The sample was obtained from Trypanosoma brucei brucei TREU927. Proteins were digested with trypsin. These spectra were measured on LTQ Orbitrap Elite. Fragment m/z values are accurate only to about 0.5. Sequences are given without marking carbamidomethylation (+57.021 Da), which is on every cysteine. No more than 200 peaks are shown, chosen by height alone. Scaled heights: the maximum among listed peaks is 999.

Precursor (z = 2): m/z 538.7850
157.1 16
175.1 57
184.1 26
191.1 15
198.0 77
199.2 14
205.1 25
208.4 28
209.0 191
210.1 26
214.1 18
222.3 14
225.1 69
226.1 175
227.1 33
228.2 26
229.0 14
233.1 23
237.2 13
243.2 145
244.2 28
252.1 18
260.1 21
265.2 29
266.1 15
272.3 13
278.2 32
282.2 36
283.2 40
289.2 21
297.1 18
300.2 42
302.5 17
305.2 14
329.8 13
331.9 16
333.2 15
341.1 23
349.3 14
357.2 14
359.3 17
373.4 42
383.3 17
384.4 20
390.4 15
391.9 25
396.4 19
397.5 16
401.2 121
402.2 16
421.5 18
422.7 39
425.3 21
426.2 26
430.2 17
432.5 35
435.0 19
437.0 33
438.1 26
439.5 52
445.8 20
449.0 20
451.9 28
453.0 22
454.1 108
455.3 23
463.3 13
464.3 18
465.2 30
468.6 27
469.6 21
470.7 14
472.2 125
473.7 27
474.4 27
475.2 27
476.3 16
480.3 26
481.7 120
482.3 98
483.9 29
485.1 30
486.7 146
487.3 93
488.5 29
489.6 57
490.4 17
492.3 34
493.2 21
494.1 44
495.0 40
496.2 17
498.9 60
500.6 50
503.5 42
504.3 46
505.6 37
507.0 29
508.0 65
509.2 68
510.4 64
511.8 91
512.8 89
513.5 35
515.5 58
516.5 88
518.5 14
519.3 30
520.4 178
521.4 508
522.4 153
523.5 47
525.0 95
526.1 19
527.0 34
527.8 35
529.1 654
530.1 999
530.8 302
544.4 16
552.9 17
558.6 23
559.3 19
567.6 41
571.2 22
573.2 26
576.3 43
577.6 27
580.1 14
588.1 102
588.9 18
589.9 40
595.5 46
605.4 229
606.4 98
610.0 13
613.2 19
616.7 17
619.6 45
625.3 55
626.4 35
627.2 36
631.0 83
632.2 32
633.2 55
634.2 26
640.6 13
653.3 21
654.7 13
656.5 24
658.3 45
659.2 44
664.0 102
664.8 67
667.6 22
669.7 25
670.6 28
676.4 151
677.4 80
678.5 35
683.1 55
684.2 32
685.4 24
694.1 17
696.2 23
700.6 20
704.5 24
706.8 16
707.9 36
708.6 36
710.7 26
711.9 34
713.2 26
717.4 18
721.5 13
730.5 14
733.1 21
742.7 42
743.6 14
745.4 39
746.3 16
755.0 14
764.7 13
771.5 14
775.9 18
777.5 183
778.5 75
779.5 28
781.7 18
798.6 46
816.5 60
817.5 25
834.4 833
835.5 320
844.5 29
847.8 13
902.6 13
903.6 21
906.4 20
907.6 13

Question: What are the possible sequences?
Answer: NKGTAPWFR
Confidence: confident

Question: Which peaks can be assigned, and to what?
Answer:
y(1) 175.1
b(2)-NH3 226.1
b(2) 243.2
b(3)-NH3 283.2
b(3) 300.2
b(4) 401.2
b(4) iso1 402.2
b(5) 472.2
y(8)²⁺ 481.7
precursor-H2O²⁺ 530.1
precursor-NH3²⁺ 530.8
y(4) 605.4
y(4) iso1 606.4
y(5) 676.4
y(5) iso1 677.4
y(6) 777.5
y(6) iso1 778.5
y(7)-H2O 816.5
y(7)-H2O iso1 817.5
y(7) 834.4
y(7) iso1 835.5

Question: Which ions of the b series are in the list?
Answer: b2, b3, b4 and b5.

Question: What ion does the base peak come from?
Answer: Ion: precursor-H2O²⁺. m/z: 530.1. Corresponds to the whole peptide after loss of water.